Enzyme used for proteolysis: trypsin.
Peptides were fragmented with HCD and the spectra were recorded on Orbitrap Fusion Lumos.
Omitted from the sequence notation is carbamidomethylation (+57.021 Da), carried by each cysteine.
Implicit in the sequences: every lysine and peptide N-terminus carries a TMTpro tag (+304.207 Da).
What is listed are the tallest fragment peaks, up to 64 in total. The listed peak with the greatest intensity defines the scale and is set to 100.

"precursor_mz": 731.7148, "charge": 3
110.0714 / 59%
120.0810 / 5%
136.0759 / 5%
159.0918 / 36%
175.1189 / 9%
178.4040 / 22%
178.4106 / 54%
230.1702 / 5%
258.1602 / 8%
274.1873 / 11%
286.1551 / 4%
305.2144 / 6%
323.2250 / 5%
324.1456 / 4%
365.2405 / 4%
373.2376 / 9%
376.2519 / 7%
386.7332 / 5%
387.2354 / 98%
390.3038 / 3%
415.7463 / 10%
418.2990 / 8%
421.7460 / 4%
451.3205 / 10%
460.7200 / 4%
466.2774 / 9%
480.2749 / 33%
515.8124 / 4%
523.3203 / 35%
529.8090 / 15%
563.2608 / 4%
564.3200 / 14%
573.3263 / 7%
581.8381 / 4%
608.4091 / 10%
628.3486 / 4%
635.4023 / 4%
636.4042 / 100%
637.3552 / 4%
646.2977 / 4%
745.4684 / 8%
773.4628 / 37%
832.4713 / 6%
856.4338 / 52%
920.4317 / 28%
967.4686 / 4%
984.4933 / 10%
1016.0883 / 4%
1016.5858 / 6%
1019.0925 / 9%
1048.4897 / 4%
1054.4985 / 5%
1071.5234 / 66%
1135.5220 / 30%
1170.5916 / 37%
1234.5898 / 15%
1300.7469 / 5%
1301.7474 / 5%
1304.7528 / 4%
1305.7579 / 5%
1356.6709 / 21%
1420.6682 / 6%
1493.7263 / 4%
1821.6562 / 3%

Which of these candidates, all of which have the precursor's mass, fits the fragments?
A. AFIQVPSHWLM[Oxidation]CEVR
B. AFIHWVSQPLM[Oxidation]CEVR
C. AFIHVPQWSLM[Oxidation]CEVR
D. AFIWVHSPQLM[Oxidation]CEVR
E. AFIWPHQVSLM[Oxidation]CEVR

AFIHWVSQPLM[Oxidation]CEVR, choice B. b and y ions matched to peaks: 6 for A, 18 for B, 9 for C, 10 for D and 6 for E.

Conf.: 99%
Fragment annotation: H immonium at 110.0714, F immonium at 120.0810, W immonium at 159.0918, y1 at 175.1189, int WV-CO at 258.1602, y2 at 274.1873, int WV at 286.1551, tag ion at 305.2144, int HW at 324.1456, b1 at 376.2519, b4^2 at 387.2354, y7^2 at 460.7200, b5^2 at 480.2749, b2 at 523.3203, b6^2 at 529.8090, y4 at 563.2608, b7-H2O^2 at 564.3200, b7^2 at 573.3263, a3 at 608.4091, b8-H2O^2 at 628.3486, b3 at 636.4042, b8^2 at 637.3552, y5-CH4SO at 646.2977, a4 at 745.4684, b4 at 773.4628, y7-CH4SO at 856.4338, y7 at 920.4317, y8-CH4SO at 984.4933, y8 at 1048.4897, y9-CH4SO at 1071.5234, y9 at 1135.5220, y10-CH4SO at 1170.5916, y10 at 1234.5898, y11-CH4SO at 1356.6709, y11 at 1420.6682, y12-CH4SO at 1493.7263